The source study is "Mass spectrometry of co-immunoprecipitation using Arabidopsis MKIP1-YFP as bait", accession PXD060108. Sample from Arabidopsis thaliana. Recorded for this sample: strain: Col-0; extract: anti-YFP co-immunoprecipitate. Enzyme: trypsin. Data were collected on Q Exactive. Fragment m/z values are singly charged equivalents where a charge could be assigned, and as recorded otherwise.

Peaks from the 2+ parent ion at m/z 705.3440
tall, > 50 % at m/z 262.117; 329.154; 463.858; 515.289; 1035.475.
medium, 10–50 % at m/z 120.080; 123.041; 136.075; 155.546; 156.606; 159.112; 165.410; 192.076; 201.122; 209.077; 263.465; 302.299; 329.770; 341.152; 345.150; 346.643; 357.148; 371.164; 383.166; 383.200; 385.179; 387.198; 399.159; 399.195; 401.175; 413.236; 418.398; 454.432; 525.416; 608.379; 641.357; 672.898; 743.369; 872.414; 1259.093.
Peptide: FNLYENNPGSVR
Confidence in the match: 0.90
Alternatives: none
Formula: C62H92N18O20; Explained intensity: 30%; Bond coverage: 5 of 11; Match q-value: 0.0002
Marked peaks:
262.117 b2+
515.289 y5+
1035.475 y9+
872.414 y8+
120.080 immonium F
743.369 y7+
383.166 NNPG internal
136.075 immonium Y